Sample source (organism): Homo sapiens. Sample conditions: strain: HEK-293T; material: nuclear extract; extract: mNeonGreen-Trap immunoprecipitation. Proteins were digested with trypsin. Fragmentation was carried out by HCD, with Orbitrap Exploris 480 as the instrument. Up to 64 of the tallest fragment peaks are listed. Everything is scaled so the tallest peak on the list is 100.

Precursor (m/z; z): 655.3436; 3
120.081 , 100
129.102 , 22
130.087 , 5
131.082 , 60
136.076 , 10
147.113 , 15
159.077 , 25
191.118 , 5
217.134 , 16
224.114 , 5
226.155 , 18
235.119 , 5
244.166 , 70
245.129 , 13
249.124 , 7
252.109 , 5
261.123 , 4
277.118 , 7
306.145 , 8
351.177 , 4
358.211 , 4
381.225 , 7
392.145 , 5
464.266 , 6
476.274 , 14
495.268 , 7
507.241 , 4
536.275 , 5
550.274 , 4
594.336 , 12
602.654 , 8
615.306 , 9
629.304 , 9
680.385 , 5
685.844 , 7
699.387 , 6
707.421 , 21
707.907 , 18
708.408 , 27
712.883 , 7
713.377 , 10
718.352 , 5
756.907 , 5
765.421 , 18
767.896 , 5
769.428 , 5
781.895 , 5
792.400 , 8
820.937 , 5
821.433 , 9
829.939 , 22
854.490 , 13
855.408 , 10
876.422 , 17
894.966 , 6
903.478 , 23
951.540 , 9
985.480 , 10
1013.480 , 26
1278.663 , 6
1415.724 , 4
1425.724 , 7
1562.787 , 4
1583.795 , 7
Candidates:
1. SAFEDGLRHPFIVNHPK, 0.98
Monoisotopic mass: 1963.0064 Da
Mass error: +1.3 ppm
Bond coverage: 13 of 16
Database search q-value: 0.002
Source protein: Double-stranded RNA-specific adenosine deaminase (ADAR, P55265)
Position in protein: 1089-1105
Protein's organism: Homo sapiens
Observed mass: 1963.009 Da
Peptide ends: one end was not made by the enzyme
Order not shown by the fragments: S1-A2, G6-R8
Ion assignments:
* 120.08 = imm. F
* 129.10 = y(1)-H2O+
* 130.09 = y(1)-NH3+
* 131.08 = a(2)+
* 147.11 = y(1)+
* 159.08 = b(2)+
* 191.12 = y(3)++
* 217.13 = int. PF-CO
* 224.11 = int. NH-CO
* 226.16 = y(2)-H2O+
* 235.12 = int. HP
* 244.17 = y(2)+
* 245.13 = int. PF
* 249.12 = int. FE-CO
* 252.11 = int. NH
* 277.12 = int. FE
* 306.15 = b(3)+
* 351.18 = int. VNH
* 358.21 = int. PFI
* 381.23 = y(3)+
* 392.15 = int. FED
* 476.27 = y(8)++
* 495.27 = y(4)+
* 507.24 = b(9)++
* 594.34 = y(5)+
* 602.65 = y(15)+++
* 629.30 = b(11)++
* 685.84 = b(12)++
* 699.39 = y(12)-NH3++
* 707.42 = y(6)+
* 707.91 = y(12)++
* 708.41 = y(12)++ isotope
* 756.91 = y(13)-NH3++
* 765.42 = y(13)++
* 792.40 = b(14)++
* 820.94 = y(14)-H2O++
* 821.43 = y(14)-NH3++
* 829.94 = y(14)++
* 854.49 = y(7)+
* 876.42 = b(8)+
* 894.97 = y(15)-NH3++
* 903.48 = y(15)++
* 951.54 = y(8)+
* 985.48 = a(9)+
* 1013.48 = b(9)+
* 1583.80 = b(14)+